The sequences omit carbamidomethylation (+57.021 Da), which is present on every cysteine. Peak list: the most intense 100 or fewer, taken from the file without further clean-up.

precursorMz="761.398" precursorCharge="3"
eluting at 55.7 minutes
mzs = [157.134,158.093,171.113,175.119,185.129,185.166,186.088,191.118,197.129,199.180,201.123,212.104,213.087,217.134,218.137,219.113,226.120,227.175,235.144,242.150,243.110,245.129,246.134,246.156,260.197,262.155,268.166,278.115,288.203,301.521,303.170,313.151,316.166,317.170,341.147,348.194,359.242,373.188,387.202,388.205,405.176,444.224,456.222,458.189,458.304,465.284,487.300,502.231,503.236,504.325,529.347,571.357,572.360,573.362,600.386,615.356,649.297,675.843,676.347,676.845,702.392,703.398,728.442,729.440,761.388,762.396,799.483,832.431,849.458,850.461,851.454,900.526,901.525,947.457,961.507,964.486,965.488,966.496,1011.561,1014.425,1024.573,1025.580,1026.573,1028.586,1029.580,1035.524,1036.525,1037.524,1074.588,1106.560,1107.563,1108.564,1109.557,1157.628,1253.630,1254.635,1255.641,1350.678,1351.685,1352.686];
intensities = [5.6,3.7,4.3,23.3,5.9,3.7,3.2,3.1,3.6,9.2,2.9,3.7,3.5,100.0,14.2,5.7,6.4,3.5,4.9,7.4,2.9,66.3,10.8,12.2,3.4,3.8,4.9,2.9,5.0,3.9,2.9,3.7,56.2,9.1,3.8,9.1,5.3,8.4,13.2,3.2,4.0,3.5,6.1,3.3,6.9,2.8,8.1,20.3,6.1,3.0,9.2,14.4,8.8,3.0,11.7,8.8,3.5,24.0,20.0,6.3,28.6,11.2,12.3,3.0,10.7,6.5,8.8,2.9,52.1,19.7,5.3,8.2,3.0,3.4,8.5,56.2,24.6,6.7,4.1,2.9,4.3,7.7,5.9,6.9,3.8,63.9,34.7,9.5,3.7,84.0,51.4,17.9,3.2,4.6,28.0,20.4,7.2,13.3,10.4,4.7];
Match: ALYVGVSSYNAEQTAQAAGLLR (prob. 0.90)
Molecular formula: C100H160N28O33 | Matched intensity: 10% | Cleavages seen: 12 of 21 | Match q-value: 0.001 | Neutral mass: 2281.172 Da | Residues the ladder does not order: A1-L2, V4-A11, G19-L20
Fragment annotation: 175.119 (y1 +R), 288.203 (y2 +L), 458.304 (y4 +GL), 529.347 (y5 +A), 600.386 (y6 +A), 728.442 (y7 +Q), 799.483 (y8 +A), 900.526 (y9 +T), 1028.586 (y10 +Q), 1157.628 (y11 +E), 185.129 (b2 +AL), 348.194 (b3 +Y), 158.093 (y1-NH3), 1011.561 (y10-NH3), 157.134 (a2), 729.440 (y7 13C), 901.525 (y9 13C)
Likely co-fragmented peptide: GIPFAADFSQQIAR, 2+, precursor 760.90. Ions: 171.113 (b2), 246.156 (y2), 268.166 (b3), 359.242 (y3), 487.300 (y4), 615.356 (y5), 702.392 (y6), 849.458 (y7), 964.486 (y8), 1035.524 (y9), 1106.560 (y10), 1253.630 (y11), 1350.678 (y12)

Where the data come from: The sample was prepared from Streptomyces peucetius subsp. caesius. Digestion was done with trypsin. Acquisition details: instrument Q Exactive HF, fragmentation HCD.